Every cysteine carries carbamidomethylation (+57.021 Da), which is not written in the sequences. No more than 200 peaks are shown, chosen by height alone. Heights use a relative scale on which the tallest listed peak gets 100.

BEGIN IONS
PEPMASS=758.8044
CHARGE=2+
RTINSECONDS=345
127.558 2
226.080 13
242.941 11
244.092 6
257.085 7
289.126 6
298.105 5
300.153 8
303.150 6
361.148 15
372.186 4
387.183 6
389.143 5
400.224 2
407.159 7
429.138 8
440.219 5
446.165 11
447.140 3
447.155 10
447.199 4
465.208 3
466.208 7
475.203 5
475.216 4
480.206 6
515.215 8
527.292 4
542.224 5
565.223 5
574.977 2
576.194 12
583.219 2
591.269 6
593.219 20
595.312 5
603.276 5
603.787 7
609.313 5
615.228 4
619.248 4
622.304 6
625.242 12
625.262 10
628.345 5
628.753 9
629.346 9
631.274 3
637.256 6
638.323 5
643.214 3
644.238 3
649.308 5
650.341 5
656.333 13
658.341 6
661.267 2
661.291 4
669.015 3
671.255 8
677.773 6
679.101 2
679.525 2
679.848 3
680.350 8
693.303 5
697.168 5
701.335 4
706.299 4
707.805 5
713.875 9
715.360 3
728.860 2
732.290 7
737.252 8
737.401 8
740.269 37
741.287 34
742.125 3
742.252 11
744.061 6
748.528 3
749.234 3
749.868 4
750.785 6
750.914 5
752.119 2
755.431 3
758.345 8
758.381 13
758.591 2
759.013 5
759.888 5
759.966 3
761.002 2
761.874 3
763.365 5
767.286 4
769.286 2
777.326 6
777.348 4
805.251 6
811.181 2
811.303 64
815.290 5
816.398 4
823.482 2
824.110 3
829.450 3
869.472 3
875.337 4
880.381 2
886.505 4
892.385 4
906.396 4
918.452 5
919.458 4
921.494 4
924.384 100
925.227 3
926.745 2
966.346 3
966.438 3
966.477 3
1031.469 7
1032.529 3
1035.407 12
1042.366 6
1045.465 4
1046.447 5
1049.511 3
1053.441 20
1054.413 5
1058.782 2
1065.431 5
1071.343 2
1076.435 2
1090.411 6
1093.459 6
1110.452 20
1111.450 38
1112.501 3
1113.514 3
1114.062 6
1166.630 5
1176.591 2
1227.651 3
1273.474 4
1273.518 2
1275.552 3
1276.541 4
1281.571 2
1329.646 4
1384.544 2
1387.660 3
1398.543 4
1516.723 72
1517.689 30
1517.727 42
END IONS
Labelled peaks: no ion series assigned
Interpretation: none found
Observed mass: 1515.594 Da

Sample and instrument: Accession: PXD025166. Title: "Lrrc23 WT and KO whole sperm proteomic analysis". The sample originates from Mus musculus. The study asks how loss of LRRC23, a protein needed to stabilise the sperm axoneme, changes the sperm proteome. Whole sperm from Lrrc23 wild-type and knockout mice were compared by label-free proteomics, one run per genotype. Sample conditions: material: sperm; genotype: Lrrc23 knockout; extract: urea lysate, trypsin digest. Peptides were generated by digestion with trypsin. Recorded on timsTOF Pro.